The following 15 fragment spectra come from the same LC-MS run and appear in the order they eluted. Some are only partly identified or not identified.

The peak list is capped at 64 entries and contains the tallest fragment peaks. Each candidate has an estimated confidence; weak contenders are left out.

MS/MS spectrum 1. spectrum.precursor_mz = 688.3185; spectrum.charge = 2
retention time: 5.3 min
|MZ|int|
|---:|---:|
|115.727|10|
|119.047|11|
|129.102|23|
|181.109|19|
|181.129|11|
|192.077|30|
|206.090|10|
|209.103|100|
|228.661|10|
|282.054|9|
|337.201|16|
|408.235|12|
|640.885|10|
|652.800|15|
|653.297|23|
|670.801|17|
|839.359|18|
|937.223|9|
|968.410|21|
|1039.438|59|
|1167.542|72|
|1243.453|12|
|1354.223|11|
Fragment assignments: 839.359 y7; 968.410 y8 +E; 1039.438 y9 +A; 1167.542 y10 +K; 652.800 y11^2 +H; 209.103 b2 +AH; 337.201 b3 +K; 408.235 b4 +A; 129.102 y1-H2O; 181.109 a2; 653.297 y11^2 isotope
Call: AHKAEVMEECTK
Confidence in the match: 90%
Formula: C56H94N16O20S2; Protein's organism: Eubacterium maltosivorans; Neutral mass: 1374.622 Da

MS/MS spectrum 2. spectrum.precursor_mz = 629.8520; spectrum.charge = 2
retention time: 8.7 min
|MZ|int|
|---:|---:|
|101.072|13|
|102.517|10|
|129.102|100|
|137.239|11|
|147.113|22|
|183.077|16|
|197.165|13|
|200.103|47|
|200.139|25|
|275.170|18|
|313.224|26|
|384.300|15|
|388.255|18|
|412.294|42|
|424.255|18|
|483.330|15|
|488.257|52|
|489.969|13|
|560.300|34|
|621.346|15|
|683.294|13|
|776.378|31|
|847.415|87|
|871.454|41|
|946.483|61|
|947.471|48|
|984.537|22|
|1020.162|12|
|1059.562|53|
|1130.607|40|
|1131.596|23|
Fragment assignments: 147.113 y1 +K; 275.170 y2 +Q; 388.255 y3 +I; 560.300 y5 +GD; 776.378 y7 +TD; 847.415 y8 +A; 946.483 y9 +V; 1059.562 y10 +L; 1130.607 y11 +A; 200.139 b2 +KA; 313.224 b3 +L; 412.294 b4 +V; 483.330 b5 +A; 871.454 b9; 984.537 b10 +I; 129.102 y1-H2O; 621.346 parent-NH3^2; 101.072 immonium Q
Call: KALVATDGDIQK
Confidence in the match: 99%
Formula: C54H95N15O19; Protein's organism: Eubacterium maltosivorans; Neutral mass: 1257.689 Da

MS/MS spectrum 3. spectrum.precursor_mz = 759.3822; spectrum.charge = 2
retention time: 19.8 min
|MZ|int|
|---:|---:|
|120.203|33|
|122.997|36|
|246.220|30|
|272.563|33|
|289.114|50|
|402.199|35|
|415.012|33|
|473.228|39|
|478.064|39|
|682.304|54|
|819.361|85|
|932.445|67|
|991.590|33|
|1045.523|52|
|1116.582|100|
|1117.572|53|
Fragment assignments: 682.304 y6; 819.361 y7 +H; 932.445 y8 +I; 1045.523 y9 +L; 1116.582 y10 +A; 289.114 b3 +SSN; 402.199 b4 +I; 473.228 b5 +A
Call: SSNIALIHYADGEK
Confidence in the match: 90%
Formula: C66H104N18O23; Protein's organism: Eubacterium maltosivorans; Neutral mass: 1516.750 Da

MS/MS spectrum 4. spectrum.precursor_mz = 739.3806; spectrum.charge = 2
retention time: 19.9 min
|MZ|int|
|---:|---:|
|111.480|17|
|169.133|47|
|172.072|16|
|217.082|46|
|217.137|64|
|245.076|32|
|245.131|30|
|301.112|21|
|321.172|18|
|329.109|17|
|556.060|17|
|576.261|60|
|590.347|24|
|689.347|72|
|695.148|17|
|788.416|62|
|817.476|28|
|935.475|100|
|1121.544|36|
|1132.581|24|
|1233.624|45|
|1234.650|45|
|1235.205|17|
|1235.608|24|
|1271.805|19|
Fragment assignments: 321.172 y3 +SSK; 590.347 y6 +AVV; 817.476 y8 +NI; 1132.581 y11 +DEA; 1233.624 y12 +T; 245.131 b2 +IM; 217.137 a2
Call: IMTDEANIAVVSSK
Confidence in the match: 90%
Formula: C62H108N16O23S; Protein's organism: Eubacterium maltosivorans; Neutral mass: 1476.747 Da
Likely co-fragmented peptide: DENGEFVLNEEGK (2+), giving 245.076 b2; 576.261 y5; 689.347 y6; 788.416 y7; 935.475 y8; 1121.544 y10

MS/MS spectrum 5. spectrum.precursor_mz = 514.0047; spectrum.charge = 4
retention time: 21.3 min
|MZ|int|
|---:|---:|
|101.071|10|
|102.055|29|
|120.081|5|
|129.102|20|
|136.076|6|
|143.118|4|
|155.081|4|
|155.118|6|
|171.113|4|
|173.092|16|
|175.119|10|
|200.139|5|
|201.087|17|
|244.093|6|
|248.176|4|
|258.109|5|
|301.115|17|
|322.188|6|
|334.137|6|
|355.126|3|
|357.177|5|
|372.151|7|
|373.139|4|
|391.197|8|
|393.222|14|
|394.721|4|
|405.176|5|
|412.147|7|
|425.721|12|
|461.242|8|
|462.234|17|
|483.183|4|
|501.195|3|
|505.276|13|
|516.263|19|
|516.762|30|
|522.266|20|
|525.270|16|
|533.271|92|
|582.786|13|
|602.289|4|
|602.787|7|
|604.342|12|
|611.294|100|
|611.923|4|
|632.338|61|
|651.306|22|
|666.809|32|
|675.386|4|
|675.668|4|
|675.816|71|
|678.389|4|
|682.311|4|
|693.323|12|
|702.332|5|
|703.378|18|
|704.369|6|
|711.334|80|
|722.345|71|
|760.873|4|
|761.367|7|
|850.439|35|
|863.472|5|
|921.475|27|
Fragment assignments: 175.119 y1 +R; 322.188 y2 +F; 393.222 y3 +A; 522.266 y4 +E; 651.306 y5 +E; 722.345 y6 +A; 850.439 y7 +K; 425.721 y7^2; 921.475 y8 +A; 461.242 y8^2; 525.270 y9^2 +Q; 582.786 y10^2 +D; 611.294 y11^2 +G; 675.816 y12^2 +E; 711.334 y13^2 +A; 760.873 y14^2 +V; 391.197 b3 +KFD; 462.234 b4 +A; 533.271 b5 +A; 632.338 b6 +V; 703.378 b7 +A; 602.289 b12^2; 516.263 y9-H2O^2; 516.762 y9-NH3^2; 602.787 y11-NH3^2; 666.809 y12-H2O^2; 702.332 y13-H2O^2; 248.176 a2; 505.276 a5; 604.342 a6; 675.386 a7; 143.118 internal-AV-CO; 171.113 internal-AV; 173.092 internal-AE-CO; 200.139 internal-AK; 201.087 internal-AE; 244.093 internal-DQ; 258.109 internal-DAA; 301.115 internal-GDQ; 334.137 internal-FDA; 357.177 internal-DAAV; 372.151 internal-GDQA; 405.176 internal-FDAA; 101.071 immonium Q; 102.055 immonium E; 120.081 immonium F
Call: KFDAAVAEGDQAKAEEAFR
Confidence in the match: 99%
Formula: C89H137N25O31; Protein's organism: Eubacterium maltosivorans; Neutral mass: 2051.990 Da

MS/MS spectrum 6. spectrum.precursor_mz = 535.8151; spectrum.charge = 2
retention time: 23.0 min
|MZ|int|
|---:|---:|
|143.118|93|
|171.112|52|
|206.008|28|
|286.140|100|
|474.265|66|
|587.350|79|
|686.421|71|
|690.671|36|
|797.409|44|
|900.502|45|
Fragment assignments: 474.265 y6; 587.350 y7 +I; 686.421 y8 +V; 900.502 y10 +DV; 171.112 b2 +GI; 286.140 b3 +D; 143.118 a2
Call: GIDVVIGVGGGK
Confidence in the match: 90%
Formula: C47H83N13O15; Protein's organism: Eubacterium maltosivorans; Neutral mass: 1069.616 Da

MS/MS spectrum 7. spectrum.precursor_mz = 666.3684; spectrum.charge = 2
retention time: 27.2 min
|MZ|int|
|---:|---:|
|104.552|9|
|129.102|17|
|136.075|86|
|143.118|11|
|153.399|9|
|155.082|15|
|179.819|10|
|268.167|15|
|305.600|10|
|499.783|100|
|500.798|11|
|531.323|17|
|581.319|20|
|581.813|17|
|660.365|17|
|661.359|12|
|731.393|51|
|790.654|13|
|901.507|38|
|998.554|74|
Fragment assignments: 531.323 y5; 660.365 y6 +E; 901.507 y9 +GLA; 998.554 y10 +P; 499.783 y10^2; 581.319 y11^2 +Y; 143.118 a2; 155.082 internal-PG; 136.075 immonium Y
Call: GIYPGLAETAALR
Confidence in the match: 99%
Formula: C60H98N16O18; Protein's organism: Eubacterium maltosivorans; Neutral mass: 1330.722 Da

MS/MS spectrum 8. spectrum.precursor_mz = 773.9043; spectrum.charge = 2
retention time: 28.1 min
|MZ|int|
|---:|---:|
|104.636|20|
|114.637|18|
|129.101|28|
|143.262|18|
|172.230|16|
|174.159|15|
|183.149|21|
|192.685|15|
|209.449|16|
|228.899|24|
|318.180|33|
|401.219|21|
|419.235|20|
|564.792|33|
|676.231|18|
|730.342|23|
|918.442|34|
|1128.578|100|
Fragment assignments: 918.442 y8; 1128.578 y10 +PI; 564.792 y10^2; 318.180 b3 +FGL; 129.101 y1-H2O; 401.219 b4-H2O
Call: FGLTPISTPEEDLK
Confidence in the match: 60%
Runners-up: something unlisted, 40%
Neutral mass: 1545.794 Da

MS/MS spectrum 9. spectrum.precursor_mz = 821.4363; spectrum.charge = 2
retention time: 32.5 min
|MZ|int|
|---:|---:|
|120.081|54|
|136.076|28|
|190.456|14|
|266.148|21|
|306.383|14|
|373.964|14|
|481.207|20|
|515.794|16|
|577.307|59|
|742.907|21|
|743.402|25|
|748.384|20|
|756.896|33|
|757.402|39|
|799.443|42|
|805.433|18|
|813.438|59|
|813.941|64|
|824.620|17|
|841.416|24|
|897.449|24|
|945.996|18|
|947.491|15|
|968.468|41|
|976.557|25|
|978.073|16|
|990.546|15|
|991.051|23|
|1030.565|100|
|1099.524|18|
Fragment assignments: 577.307 y5; 805.433 y7 +LD; 1030.565 y9 +PK; 515.794 y9^2; 481.207 b4-H2O; 120.081 immonium F; 136.076 immonium Y
Call: TFSYIPKLDPASFR
Confidence in the match: 60%
Runners-up: something unlisted, 40%
Neutral mass: 1640.858 Da

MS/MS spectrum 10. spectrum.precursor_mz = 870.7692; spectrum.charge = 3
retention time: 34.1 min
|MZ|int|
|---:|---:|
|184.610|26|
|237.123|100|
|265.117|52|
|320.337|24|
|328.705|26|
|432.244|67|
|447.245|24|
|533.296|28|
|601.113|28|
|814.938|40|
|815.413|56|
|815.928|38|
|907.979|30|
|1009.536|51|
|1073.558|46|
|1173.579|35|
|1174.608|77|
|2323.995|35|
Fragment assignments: 432.244 y4; 533.296 y5 +T; 814.938 y15^2; 1073.558 y20^2; 1173.579 y22^2 +AE; 265.117 b2 +TY; 237.123 a2
Call: TYAEEGFALPDRETIEAAITPSTK
Confidence in the match: 60%
Runners-up: something unlisted, 40%
Neutral mass: 2609.286 Da

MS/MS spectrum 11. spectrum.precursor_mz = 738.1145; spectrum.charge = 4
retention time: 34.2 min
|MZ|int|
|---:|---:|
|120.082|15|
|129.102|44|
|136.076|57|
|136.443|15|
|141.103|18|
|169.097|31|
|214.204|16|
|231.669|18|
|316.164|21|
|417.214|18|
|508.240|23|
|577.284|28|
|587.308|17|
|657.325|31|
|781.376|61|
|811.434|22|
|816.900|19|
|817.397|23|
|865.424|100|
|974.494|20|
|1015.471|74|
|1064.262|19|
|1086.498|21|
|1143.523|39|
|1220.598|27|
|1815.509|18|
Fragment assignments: 781.376 y6; 1015.471 y8 +PH; 508.240 y8^2; 1086.498 y9 +A; 1143.523 y10 +G; 657.325 y12^2 +GL; 816.900 y15^2 +AFT; 865.424 y16^2 +P; 577.284 y16^3; 811.434 b8; 974.494 b9 +Y; 1220.598 b11 +M(+15.99)V; 141.103 internal-PA-CO; 169.097 internal-PA; 316.164 internal-PAF; 417.214 internal-PAFT; 120.082 immonium F; 136.076 immonium Y; 817.397 y15^2 isotope
Call: KVPDTNGVYM(+15.99)VPAFTGLGAPHWDAYAR
Confidence in the match: 90%
Formula: C135H197N35O38S; Protein's organism: Eubacterium maltosivorans; Neutral mass: 2948.429 Da

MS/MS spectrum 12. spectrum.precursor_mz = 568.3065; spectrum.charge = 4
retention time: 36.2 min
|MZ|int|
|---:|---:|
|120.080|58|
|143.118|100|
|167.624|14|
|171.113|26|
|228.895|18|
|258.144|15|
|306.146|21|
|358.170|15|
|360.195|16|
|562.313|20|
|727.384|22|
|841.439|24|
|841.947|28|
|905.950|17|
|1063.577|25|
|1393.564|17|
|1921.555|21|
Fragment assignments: 562.313 y5; 1063.577 y10; 727.384 y13^2 +KDF; 841.439 y15^2 +VE; 171.113 b2 +GI; 258.144 b3 +S; 143.118 a2; 306.146 internal-SAF; 120.080 immonium F; 841.947 y15^2 isotope
Call: GISAFIVEKDFPGFSIGTKEK
Confidence in the match: 90%
Formula: C106H164N24O31; Protein's organism: Eubacterium maltosivorans; Neutral mass: 2269.197 Da

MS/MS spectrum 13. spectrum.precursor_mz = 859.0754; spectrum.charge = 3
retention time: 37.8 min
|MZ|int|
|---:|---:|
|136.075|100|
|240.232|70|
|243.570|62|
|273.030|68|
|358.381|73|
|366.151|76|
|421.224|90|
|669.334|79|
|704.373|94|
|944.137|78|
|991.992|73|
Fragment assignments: 704.373 y6; 421.224 y7^2 +H; 991.992 y17^2; 366.151 b3 +MAY; 136.075 immonium Y
Call: MAYINKMDITGADFYHAVDMIR
Confidence in the match: 60%
Runners-up: something unlisted, 40%
Neutral mass: 2574.204 Da

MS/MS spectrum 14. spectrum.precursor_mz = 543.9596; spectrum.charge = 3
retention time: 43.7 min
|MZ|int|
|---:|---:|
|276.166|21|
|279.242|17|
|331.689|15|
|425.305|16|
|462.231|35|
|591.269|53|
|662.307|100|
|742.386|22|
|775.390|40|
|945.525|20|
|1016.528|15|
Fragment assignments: 276.166 y2 +TR; 462.231 y4 +GE; 591.269 y5 +E; 662.307 y6 +A; 775.390 y7 +I; 1016.528 y10 +AGL; 742.386 b9
Call: AGAAMVIAGLIAEGETR
Confidence in the match: 90%
Formula: C69H120N20O23S; Protein's organism: Eubacterium maltosivorans; Neutral mass: 1628.857 Da

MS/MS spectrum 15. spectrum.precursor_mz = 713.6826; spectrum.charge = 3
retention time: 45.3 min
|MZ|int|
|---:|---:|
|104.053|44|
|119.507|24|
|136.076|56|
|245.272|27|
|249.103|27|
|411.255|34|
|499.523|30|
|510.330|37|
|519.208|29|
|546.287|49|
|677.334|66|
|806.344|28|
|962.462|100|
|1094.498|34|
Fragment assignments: 546.287 y5; 677.334 y6 +M; 962.462 y9 +GDI; 806.344 y14^2; 411.255 b4-H2O; 510.330 b5-H2O; 519.208 internal-PEEY; 104.053 immonium M; 136.076 immonium Y
Call: LTITVPEEYMGDIMGDLNK
Confidence in the match: 60%
Runners-up: something unlisted, 40%
Neutral mass: 2138.026 Da

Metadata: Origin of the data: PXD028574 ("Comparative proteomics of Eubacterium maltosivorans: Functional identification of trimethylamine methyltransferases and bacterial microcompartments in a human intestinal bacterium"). Sample origin: Eubacterium maltosivorans. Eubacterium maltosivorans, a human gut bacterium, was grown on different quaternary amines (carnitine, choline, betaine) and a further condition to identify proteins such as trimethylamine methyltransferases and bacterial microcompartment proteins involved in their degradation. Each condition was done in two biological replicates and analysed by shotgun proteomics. The sample: material: cells; medium: basal medium with 2.5 g/L peptone and 2.5 g/L yeast extract; time: late exponential phase. Digest: trypsin. Acquired on Orbitrap Exploris 480 with HCD.